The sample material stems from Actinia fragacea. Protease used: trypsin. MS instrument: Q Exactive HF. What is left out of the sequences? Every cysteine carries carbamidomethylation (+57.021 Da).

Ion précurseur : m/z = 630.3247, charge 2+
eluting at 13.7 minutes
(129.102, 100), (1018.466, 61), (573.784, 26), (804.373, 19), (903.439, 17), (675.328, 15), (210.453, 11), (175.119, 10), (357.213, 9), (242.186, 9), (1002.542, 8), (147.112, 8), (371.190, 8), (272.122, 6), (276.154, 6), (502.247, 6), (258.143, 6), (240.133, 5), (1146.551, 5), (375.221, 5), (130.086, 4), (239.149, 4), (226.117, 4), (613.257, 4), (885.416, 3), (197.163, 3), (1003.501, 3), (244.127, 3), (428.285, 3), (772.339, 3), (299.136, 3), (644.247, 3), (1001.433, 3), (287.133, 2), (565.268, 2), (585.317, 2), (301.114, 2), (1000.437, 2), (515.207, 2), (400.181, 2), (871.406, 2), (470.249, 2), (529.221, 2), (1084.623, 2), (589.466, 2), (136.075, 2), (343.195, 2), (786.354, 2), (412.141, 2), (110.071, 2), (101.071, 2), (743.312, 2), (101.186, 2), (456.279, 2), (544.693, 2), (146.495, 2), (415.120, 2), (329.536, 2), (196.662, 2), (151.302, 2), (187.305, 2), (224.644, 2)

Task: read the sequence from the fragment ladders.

A precursor at m/z 630.3247 with charge 2+ means a neutral mass of 1258.635 Da.

The y series goes from the C-terminus, and its starting value is water plus a proton (19.018):
y1 147.112: +128.094 = K
y2 276.154: +129.042 = E
y3 375.221: +99.067 = V
y? 675.328: +300.107 = a mass that would fit H + Y, or N + W
y? 804.373: +129.045 = E
y? 903.439: +99.066 = V
y? 1018.466: +115.027 = D
y? 1146.551: +128.085 = K
From the final y ion to the full peptide (MH+): 113.09 = L/I

Here is the b series, read from the N-terminus and starting from a proton (1.007):
b2 242.186: +241.179 = a mass that would fit K + L/I
b3 357.213: +115.027 = D
b4 456.279: +99.066 = V
b5 585.317: +129.038 = E
b? 885.416: +300.099 = a stretch of undetermined residues
Subtract the last b ion from the whole peptide (MH+, less water): 356.22 = a stretch of undetermined residues

Combined: LKDVE(300.099 Da)VEK. These steps give only the mass of each gap. Read L as L or I.

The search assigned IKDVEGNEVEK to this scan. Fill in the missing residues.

300.099 Da is GNE, whose residues add up to 300.107.
Whole peptide: calculated 1258.640 Da, measured 1258.635.

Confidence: 99%
Annotated peaks: y_1 +K = 147.11, y_2 +E = 276.15, y_3 +V = 375.22, y_6 +GNE = 675.33, y_7 +E = 804.37, y_8 +V = 903.44, y_9 +D = 1018.47, y_10 +K = 1146.55, y_10^2 = 573.78, b_2 +IK = 242.19, b_3 +D = 357.21, b_4 +V = 456.28, b_5 +E = 585.32, b_8 +GNE = 885.42, y_1-H2O = 129.10, y_1-NH3 = 130.09, y_2-H2O = 258.14, y_7-H2O = 786.35, y_9-NH3 = 1001.43, y_10-NH3^2 = 565.27, a_4 = 428.29, int(KD) = 244.13, int(EGN) = 301.11, int(KDV) = 343.20, int(VEGN) = 400.18